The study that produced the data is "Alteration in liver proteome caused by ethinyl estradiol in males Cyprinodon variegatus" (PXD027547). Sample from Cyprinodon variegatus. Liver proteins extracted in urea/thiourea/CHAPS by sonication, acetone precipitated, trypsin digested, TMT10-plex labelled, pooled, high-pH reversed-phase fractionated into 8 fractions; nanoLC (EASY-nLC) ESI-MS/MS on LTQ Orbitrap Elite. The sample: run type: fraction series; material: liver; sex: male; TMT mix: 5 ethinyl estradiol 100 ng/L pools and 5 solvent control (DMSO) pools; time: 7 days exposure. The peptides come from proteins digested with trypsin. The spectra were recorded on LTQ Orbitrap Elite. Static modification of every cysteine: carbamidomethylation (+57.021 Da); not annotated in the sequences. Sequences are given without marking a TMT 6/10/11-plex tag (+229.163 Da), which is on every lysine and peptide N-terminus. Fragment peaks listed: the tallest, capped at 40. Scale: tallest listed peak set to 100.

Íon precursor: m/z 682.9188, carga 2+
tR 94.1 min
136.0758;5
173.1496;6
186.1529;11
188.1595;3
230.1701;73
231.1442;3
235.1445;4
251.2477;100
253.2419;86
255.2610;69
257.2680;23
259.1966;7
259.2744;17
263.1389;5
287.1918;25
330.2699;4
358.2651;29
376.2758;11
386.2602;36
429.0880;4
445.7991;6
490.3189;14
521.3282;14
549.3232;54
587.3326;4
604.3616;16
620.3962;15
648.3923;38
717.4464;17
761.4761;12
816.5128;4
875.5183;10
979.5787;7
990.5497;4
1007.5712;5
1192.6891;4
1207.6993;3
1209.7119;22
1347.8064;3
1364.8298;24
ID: GVYVLNNK
How sure: high, 99%
Molecular formula: C57[13C]8H107N13[15N]2O16; Monoisotopic mass: 1363.8229 Da; Precursor mass error: +0.1 ppm; Share of listed intensity explained: 52%; Cleavages seen: 7 of 7; From protein: Complement C3-like (A0A3Q2EAS2); Protein positions: 593-600; Order taken from the database: none
Assignments: intact tag at 230.1701, b3 at 549.3232, b4 at 648.3923, b2 at 386.2602, a2 at 358.2651, b1 at 287.1918, precursor at 1364.8298, y4 at 717.4464, y3 at 604.3616, a4 at 620.3962, y2 at 490.3189, a3 at 521.3282, b5 at 761.4761, y1 at 376.2758, b6 at 875.5183, y6 at 979.5787, a1 at 259.1966, imm. Y at 136.0758, y5 at 816.5128, y3-NH3 at 587.3326